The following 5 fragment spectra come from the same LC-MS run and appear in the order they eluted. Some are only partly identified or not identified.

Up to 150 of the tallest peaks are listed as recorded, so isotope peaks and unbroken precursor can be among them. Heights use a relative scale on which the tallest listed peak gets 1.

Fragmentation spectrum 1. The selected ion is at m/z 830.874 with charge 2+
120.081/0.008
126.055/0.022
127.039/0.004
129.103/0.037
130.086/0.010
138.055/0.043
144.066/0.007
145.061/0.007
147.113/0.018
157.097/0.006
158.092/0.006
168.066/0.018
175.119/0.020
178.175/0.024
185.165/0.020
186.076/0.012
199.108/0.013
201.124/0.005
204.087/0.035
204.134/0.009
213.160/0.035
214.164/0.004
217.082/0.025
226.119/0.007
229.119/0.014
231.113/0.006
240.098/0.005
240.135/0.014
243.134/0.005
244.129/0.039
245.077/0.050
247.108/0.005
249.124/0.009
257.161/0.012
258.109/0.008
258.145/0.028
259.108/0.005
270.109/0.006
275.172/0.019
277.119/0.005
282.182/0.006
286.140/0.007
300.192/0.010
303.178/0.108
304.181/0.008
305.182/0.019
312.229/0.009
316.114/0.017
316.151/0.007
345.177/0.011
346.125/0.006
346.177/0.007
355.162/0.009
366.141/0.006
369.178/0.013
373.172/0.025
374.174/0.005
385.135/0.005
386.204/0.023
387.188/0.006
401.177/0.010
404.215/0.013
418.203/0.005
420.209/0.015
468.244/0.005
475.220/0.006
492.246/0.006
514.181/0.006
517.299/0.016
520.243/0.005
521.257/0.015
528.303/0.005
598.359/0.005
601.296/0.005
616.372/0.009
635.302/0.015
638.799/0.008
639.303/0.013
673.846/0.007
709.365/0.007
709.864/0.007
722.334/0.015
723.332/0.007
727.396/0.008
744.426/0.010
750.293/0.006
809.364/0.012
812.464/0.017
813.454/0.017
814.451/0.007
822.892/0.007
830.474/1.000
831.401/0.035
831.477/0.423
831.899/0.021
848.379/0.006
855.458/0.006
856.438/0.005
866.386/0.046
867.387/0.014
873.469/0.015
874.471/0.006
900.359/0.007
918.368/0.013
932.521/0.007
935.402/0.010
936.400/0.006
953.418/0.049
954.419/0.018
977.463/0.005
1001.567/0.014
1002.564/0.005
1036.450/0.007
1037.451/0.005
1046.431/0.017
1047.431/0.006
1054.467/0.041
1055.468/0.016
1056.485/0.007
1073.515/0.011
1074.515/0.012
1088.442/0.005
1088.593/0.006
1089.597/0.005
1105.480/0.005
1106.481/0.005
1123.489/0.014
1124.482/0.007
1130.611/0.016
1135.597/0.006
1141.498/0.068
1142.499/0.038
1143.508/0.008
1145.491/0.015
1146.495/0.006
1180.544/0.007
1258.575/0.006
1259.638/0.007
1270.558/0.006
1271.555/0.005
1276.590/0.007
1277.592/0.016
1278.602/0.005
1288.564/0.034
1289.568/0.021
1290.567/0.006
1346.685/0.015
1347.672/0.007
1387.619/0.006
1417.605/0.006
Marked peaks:
1141.498 y12
953.418 y10
866.386 y9
1054.467 y11
244.129 b3
1142.499 y12 isotope
129.103 y1-H2O
1288.564 y13
373.172 b4
1289.568 y13 isotope
305.182 y3
954.419 y10 isotope
147.113 y1
1055.468 y11 isotope
521.257 y5
722.334 y7
635.302 y6
420.209 y4
1123.489 y12-H2O
867.387 y9 isotope
809.364 y8
345.177 a4
935.402 y10-H2O
130.086 y1-NH3
355.162 b4-H2O
204.134 y2
1143.508 y12 2nd isotope
120.081 immonium F
226.119 b3-H2O
145.061 b2
1036.450 y11-H2O
723.332 y7 isotope
1124.482 y12-H2O isotope
286.140 int. GVE
1270.558 y13-H2O
936.400 y10-H2O isotope
1290.567 y13 2nd isotope
1417.605 y14
848.379 y9-H2O
492.246 a5
374.174 b4 isotope
1271.555 y13-H2O isotope
520.243 b5
1037.451 y11-H2O isotope
Top candidate: SGVEFSTSGSSNTDTGK
Estimated confidence: 99%
Lower-ranked matches: none
Mods: none
Cleavage: one end was not made by the enzyme

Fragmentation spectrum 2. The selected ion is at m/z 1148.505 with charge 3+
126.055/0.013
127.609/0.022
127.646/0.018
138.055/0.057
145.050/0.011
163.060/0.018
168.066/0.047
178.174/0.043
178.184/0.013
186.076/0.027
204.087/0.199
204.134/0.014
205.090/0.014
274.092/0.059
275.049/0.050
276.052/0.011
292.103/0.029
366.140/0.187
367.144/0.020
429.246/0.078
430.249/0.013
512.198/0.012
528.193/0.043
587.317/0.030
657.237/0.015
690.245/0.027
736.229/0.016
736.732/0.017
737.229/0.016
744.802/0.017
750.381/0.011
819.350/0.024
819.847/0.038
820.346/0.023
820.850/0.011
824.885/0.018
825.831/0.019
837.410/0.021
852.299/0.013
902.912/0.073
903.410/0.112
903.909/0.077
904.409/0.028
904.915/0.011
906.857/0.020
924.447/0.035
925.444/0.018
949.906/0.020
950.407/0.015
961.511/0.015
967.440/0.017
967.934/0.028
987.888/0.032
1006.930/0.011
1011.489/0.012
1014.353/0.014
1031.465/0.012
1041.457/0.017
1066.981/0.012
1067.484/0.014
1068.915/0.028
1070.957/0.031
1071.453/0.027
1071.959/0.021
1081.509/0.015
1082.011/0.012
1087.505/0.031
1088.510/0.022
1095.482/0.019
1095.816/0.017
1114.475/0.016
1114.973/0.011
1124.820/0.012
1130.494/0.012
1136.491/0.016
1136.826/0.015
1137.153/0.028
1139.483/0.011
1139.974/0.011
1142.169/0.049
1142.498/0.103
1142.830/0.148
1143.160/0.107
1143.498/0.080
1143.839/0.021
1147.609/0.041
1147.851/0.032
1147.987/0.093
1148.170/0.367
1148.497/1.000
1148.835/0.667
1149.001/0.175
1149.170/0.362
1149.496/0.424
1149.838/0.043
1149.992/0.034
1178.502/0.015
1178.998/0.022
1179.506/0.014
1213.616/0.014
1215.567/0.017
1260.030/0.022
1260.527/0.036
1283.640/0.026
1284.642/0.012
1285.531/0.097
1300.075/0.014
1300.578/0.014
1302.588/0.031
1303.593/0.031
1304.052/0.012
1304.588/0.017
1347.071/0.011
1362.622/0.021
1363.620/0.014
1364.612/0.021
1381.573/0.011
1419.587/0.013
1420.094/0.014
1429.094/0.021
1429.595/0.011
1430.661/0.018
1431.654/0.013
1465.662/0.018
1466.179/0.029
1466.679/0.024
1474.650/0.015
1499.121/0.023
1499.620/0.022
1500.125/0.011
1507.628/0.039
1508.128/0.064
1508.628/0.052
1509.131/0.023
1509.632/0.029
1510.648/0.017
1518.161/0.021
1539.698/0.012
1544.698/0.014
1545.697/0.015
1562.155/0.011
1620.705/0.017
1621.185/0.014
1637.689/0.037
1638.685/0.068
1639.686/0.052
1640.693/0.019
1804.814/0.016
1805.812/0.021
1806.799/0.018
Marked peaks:
1148.497 parent^3+ isotope
1148.835 parent^3+ 2nd isotope
1148.170 parent^3+
1149.170 parent^3+ 3rd isotope
1142.830 parent-H2O^3+ 2nd isotope
903.410 y16^2+ isotope
1143.160 parent-H2O^3+ 3rd isotope
1142.498 parent-H2O^3+ isotope
429.246 y4
903.909 y16^2+ 2nd isotope
902.912 y16^2+
1638.685 b15
1508.128 b27^2+ isotope
1508.628 b27^2+ 2nd isotope
1639.686 b15 isotope
1142.169 parent-H2O^3+
1507.628 b27^2+
819.847 b15^2+
1260.527 b22^2+ isotope
924.447 y9
1087.505 y10
1303.593 y12 isotope
1070.957 b19^2+
1302.588 y12
587.317 y6
904.409 y16^2+ 3rd isotope
1071.453 b19^2+ isotope
820.346 b15^2+ isotope
1499.121 b27-NH3^2+
1509.131 b27^2+ 3rd isotope
1260.030 b22^2+
1088.510 y10 isotope
1499.620 b27-NH3^2+ isotope
1178.998 b21^2+ isotope
1071.959 b19^2+ 2nd isotope
1805.812 y16 isotope
837.410 y8
949.906 b17^2+
1640.693 b15 2nd isotope
1095.482 y29^3+
1430.661 y13
925.444 y9 isotope
1095.816 y29^3+ isotope
1304.588 y12 2nd isotope
1215.567 y11
1114.475 b20^2+
1804.814 y16
1545.697 y14 isotope
950.407 b17^2+ isotope
1178.502 b21^2+
1544.698 y14
1420.094 b25-H2O^2+ isotope
1179.506 b21^2+ 2nd isotope
204.134 y2
1419.587 b25-H2O^2+
430.249 y4 isotope
1431.654 y13 isotope
1114.973 b20^2+ isotope
820.850 b15^2+ 2nd isotope
1500.125 b27-NH3^2+ 2nd isotope
1006.930 b18^2+
750.381 y7
1347.071 b24^2+
Top candidate: ASYSSGYQ(deam)SHQGQQQPYNQSQYSSYGTPQGK via the M+1 peak
Estimated confidence: 80%
Lower-ranked matches: none

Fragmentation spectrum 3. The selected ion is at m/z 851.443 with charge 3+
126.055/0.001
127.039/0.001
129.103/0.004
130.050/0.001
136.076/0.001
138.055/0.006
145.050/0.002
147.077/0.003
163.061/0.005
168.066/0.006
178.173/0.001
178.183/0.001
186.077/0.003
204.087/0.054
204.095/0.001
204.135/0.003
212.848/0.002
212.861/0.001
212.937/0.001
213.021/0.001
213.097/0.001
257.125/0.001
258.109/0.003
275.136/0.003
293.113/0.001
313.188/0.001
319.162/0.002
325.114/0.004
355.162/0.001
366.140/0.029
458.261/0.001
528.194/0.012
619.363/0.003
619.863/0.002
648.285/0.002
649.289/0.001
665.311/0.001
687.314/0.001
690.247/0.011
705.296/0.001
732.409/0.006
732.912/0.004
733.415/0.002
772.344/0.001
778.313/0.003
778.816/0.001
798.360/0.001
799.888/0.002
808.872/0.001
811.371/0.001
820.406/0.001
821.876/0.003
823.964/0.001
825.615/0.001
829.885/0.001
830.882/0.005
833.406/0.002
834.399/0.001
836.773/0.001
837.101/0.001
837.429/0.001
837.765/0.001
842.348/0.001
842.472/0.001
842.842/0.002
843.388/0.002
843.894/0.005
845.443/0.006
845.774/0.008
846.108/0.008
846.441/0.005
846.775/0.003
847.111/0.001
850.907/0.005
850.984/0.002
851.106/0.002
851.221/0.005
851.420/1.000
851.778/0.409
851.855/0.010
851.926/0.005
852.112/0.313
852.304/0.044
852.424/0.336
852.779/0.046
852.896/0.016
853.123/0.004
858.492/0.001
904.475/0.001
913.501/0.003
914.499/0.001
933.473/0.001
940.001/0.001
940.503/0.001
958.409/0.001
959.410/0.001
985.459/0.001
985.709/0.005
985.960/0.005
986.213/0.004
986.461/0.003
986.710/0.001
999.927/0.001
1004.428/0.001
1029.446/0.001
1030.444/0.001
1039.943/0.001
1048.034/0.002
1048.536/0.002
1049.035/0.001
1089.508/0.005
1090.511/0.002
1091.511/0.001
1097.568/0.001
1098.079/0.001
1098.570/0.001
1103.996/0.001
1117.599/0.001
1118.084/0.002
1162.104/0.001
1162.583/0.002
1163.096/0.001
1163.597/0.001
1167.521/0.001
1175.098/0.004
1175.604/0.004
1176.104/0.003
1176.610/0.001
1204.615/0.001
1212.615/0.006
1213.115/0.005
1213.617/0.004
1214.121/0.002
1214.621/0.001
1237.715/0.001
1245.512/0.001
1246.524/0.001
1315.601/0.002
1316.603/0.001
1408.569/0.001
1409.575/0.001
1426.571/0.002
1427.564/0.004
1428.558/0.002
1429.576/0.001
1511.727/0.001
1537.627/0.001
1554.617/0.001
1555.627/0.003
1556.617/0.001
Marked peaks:
846.108 parent-H2O^3+ 2nd isotope
845.774 parent-H2O^3+ isotope
732.409 y14^2+
1212.615 y23^2+
845.443 parent-H2O^3+
846.441 parent-H2O^3+ 3rd isotope
1213.115 y23^2+ isotope
1089.508 b10
1175.604 b22^2+ isotope
732.912 y14^2+ isotope
129.103 y1-H2O
1213.617 y23^2+ 2nd isotope
1175.098 b22^2+
619.363 y12^2+
204.135 y2
1176.104 b22^2+ 2nd isotope
913.501 y9
1048.536 y20^2+ isotope
1048.034 y20^2+
1090.511 b10 isotope
733.415 y14^2+ 2nd isotope
1214.121 y23^2+ 3rd isotope
319.162 y3
619.863 y12^2+ isotope
1315.601 b12
1316.603 b12 isotope
914.499 y9 isotope
1049.035 y20^2+ 2nd isotope
1097.568 y21^2+
940.503 y18^2+ isotope
458.261 b4
1176.610 b22^2+ 3rd isotope
1098.079 y21^2+ isotope
1091.511 b10 2nd isotope
940.001 y18^2+
904.475 y17^2+
1511.727 b14
1237.715 y12
Top candidate: KTEVSEANTEPEPVKPEGLVVN(deam)GK
Estimated confidence: 98%
Lower-ranked matches: none
Mods: deamidation on N22
Protein's organism: Mus musculus

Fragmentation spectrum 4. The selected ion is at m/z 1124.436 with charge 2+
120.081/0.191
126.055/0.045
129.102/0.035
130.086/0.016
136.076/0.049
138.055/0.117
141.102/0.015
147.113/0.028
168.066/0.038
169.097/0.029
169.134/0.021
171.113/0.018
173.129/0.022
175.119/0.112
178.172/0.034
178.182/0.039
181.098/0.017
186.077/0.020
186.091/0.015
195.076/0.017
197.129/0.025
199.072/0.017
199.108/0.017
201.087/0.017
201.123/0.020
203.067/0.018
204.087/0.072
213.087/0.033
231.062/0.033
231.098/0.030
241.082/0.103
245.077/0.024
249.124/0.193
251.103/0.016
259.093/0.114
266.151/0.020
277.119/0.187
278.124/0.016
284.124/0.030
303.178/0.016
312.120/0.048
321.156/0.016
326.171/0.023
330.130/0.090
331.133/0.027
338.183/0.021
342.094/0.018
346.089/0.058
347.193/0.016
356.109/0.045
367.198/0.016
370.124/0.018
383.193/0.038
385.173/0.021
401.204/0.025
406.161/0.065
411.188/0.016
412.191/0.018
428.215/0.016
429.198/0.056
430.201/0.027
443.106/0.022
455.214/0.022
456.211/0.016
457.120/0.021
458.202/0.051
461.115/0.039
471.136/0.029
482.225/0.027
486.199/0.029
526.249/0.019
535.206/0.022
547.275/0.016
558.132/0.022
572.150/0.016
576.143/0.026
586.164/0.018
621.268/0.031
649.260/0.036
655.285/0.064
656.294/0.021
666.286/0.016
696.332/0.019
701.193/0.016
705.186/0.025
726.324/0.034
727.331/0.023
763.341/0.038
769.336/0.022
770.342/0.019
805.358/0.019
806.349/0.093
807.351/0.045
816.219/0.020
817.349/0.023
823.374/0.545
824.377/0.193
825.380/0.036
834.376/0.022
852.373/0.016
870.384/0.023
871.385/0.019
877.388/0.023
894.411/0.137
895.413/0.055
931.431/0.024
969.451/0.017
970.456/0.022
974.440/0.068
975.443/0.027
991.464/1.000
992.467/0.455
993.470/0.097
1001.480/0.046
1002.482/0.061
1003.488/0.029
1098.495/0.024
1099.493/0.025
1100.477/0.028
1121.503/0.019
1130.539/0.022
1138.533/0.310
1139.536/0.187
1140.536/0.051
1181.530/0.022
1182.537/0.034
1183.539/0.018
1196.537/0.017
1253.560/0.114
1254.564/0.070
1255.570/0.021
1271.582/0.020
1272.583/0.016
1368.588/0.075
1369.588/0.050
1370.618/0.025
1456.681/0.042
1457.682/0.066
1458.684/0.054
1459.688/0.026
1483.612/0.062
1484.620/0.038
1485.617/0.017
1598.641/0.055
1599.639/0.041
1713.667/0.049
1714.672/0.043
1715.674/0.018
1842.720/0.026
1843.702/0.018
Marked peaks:
991.464 y9
823.374 y7
992.467 y9 isotope
1138.533 y10
824.377 y7 isotope
249.124 a2
120.081 immonium F
1139.536 y10 isotope
277.119 b2
894.411 y8
1253.560 y11
259.093 int. EE
175.119 y1
241.082 int. EE-H2O
993.470 y9 2nd isotope
806.349 y7-NH3
1368.588 y12
1254.564 y11 isotope
974.440 y9-NH3
406.161 b3
655.285 y5
1483.612 y13
346.089 int. DDD
1598.641 y14
895.413 y8 isotope
1140.536 y10 2nd isotope
1369.588 y12 isotope
136.076 immonium Y
1713.667 y15
807.351 y7-NH3 isotope
1714.672 y15 isotope
1599.639 y14 isotope
461.115 int. DDDD
1484.620 y13 isotope
649.260 int. PAD(-h2o)GYY
825.380 y7 2nd isotope
726.324 y6
231.062 int. DD
231.098 int. EE-CO
169.097 int. PA
486.199 int. PAD(-h2o)GY
975.443 y9-NH3 isotope
1842.720 y16
245.077 int. ED
877.388 y8-NH3
727.331 y6 isotope
535.206 b4
1255.570 y11 2nd isotope
338.183 y2
656.294 y5 isotope
266.151 int. PAP
805.358 y7-H2O
1121.503 y10-NH3
1715.674 y15 2nd isotope
203.067 int. DD-CO
1485.617 y13 2nd isotope
278.124 b2 isotope
321.156 y2-NH3
141.102 int. PA-CO
Top candidate: FEEEDDDDDFPAPAD(-h2o)GYYR
Estimated confidence: 85%
Lower-ranked matches: none
Mods: dehydration on D15

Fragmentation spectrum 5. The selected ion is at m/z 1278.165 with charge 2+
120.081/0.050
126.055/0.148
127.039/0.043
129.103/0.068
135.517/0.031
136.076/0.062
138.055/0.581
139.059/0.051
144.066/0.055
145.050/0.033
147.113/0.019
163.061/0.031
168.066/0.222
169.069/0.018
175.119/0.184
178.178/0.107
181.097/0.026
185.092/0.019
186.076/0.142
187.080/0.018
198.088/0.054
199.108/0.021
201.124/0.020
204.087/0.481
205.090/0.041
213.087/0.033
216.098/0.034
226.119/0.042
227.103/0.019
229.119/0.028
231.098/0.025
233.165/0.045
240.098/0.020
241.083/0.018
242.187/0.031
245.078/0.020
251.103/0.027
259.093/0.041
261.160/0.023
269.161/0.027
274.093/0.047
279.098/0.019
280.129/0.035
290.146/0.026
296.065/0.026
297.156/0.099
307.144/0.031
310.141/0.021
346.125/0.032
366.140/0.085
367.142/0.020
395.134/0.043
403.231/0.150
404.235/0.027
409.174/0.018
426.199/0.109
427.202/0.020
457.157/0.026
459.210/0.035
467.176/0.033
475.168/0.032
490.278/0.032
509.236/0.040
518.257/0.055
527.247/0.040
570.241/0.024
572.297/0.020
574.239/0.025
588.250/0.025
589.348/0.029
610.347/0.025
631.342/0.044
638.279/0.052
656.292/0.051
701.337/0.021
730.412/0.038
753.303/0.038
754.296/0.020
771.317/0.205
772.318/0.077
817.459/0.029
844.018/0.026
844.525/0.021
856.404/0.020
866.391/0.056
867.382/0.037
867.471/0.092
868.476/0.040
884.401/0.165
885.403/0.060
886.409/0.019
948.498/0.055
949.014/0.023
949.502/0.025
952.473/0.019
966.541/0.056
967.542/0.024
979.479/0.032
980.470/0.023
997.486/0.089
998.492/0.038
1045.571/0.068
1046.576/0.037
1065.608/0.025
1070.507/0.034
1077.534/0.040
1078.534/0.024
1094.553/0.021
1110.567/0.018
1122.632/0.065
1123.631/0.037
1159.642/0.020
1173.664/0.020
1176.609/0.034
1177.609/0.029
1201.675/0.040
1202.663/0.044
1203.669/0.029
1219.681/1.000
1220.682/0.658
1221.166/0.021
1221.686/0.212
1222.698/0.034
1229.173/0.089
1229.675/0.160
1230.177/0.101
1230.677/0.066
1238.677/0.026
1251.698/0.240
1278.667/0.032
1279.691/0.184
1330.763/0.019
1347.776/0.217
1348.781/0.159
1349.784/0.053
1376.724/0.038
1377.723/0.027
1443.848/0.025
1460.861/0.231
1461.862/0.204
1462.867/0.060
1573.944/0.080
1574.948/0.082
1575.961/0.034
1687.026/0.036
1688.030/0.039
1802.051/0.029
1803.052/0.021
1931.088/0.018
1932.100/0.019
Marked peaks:
1219.681 y11
1220.682 y11 isotope
1460.861 y13
1347.776 y12
1221.686 y11 2nd isotope
771.317 b7-H3PO4
1461.862 y13 isotope
175.119 y1
884.401 b8-H3PO4
1229.675 parent-H3PO4^2+ isotope
1348.781 y12 isotope
403.231 y3
426.199 b4-H3PO4
1230.177 parent-H3PO4^2+ 2nd isotope
297.156 b3-H3PO4
867.471 y7
1229.173 parent-H3PO4^2+
997.486 b9-H3PO4
1574.948 y14 isotope
1573.944 y14
772.318 b7-H3PO4 isotope
1230.677 parent-H3PO4^2+ 3rd isotope
1122.632 y10
1462.867 y13 2nd isotope
885.403 b8-H3PO4 isotope
966.541 y8
518.257 y4
198.088 b2-H3PO4
1349.784 y12 2nd isotope
656.292 b6-H3PO4
631.342 y5
1202.663 y11-NH3
395.134 b3
527.247 b5-H3PO4
1201.675 y11-H2O
868.476 y7 isotope
1688.030 y15 isotope
730.412 y6
998.492 b9-H3PO4 isotope
1123.631 y10 isotope
1687.026 y15
459.210 int. VETE
1575.961 y14 2nd isotope
1222.698 y11 3rd isotope
213.087 int. ET-H2O
490.278 int. PGVVH
346.125 int. TED
475.168 int. ETED
242.187 int. LK
1203.669 y11-NH3 isotope
589.348 int. PGVVHV
1802.051 y16
229.119 int. VE
404.235 y3 isotope
290.146 y2
844.018 y15^2+
296.065 b2
231.098 int. ET
1443.848 y13-NH3
1065.608 y9
610.347 y11^2+
967.542 y8 isotope
1803.052 y16 isotope
844.525 y15^2+ isotope
245.078 int. ED
427.202 b4-H3PO4 isotope
201.124 int. VE-CO
1932.100 y17 isotope
886.409 b8-H3PO4 2nd isotope
1110.567 b10-H3PO4
1931.088 y17
Top candidate: S(ph)QVETEDLILKPGVVHVIDIDR
Estimated confidence: 98%
Lower-ranked matches: none
Mods: phosphorylation on S1
Protein's organism: Mus musculus

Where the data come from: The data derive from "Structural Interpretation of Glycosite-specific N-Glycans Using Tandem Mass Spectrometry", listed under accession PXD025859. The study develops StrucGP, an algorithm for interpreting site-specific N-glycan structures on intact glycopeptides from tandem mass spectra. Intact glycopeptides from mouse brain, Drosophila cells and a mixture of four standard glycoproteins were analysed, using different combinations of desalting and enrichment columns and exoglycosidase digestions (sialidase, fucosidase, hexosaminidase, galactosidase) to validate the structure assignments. Proteins reduced (DTT), alkylated (iodoacetamide), trypsin digested twice, desalted on C18/HLB; intact glycopeptides enriched by Oasis MAX and/or ZIC-HILIC in different orders; some treated with exoglycosidases; LC-MS/MS on Orbitrap Fusion Lumos with stepped collision energy. Sample conditions: organism: Mus musculus; material: brain; treatment: hexosaminidase. Protease used: trypsin. The peptide ions were fragmented by HCD; the mass spectrometer was Orbitrap Fusion Lumos.